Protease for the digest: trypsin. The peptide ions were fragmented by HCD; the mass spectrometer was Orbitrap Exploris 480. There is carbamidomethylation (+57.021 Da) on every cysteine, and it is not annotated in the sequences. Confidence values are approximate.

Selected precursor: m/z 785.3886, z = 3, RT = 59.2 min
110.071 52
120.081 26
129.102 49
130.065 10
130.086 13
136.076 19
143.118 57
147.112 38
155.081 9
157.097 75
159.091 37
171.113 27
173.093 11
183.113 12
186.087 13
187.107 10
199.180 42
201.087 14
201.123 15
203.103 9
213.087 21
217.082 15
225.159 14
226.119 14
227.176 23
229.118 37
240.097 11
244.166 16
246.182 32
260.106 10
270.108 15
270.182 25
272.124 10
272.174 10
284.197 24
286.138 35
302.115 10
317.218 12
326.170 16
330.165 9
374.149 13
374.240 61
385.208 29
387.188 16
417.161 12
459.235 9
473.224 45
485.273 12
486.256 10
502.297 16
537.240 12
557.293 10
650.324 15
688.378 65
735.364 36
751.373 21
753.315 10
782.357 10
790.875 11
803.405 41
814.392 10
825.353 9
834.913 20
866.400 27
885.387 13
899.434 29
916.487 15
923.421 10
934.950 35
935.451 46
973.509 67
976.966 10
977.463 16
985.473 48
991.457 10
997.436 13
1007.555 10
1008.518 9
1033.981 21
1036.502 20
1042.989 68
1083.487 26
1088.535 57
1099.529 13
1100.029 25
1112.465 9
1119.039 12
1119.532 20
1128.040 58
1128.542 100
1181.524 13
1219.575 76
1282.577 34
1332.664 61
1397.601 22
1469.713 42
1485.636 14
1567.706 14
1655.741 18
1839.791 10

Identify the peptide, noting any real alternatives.
VGLDTAEAQHLMDGLDWQGAVK
Estimated confidence: very high

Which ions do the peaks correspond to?
y1 +K	147.11
y2 +V	246.18
y3 +A	317.22
y4 +G	374.24
y5 +Q	502.30
y6 +W	688.38
y7 +D	803.41
y8 +L	916.49
y9 +G	973.51
y10 +D	1088.54
y11 +M	1219.58
y12 +L	1332.66
y13 +H	1469.71
y13(2+)	735.36
y15(2+) +AQ	834.91
y16(2+) +E	899.43
y17(2+) +A	934.95
y18(2+) +T	985.47
y19(2+) +D	1042.99
y20(2+) +L	1099.53
y21(2+) +G	1128.04
b2 +VG	157.10
b3 +L	270.18
b4 +D	385.21
b5 +T	486.26
b6 +A	557.29
y1-17	130.09
y5-17	485.27
y14-17(2+)	790.88
y18-17(2+)	976.97
y19-18(2+)	1033.98
y21-18(2+)	1119.04
y21-17(2+)	1119.53
a2	129.10
GL-28 internal	143.12
TA-18 internal	155.08
GL internal	171.11
TA internal	173.09
QG internal	186.09
AE internal	201.09
LD-28 internal	201.12
DT internal	217.08
LD internal	229.12
AEA internal	272.12
GLD internal	286.14
DW internal	302.12
LDT internal	330.17
GLDT internal	387.19
DTAE internal	417.16
H immonium	110.07
W immonium	159.09
y17(2+)+i	935.45
y18-17(2+)+i	977.46
y20(2+)+i	1100.03
y21(2+)+i	1128.54

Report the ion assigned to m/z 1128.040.
m/z 1128.040, ion y21(2+), the last 21 residues (GLDTAEAQHLMDGLDWQGAVK), charge 2+.

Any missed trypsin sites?
Zero.

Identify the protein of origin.
(rape) hypothetical protein (BnaCnng21660D, A0A078ILX3, Brassica napus), residues 103 to 124; number of other genes with the same peptide: 2.

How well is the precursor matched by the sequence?
The calculated m/z is 785.3864, so the error is +2.9 ppm.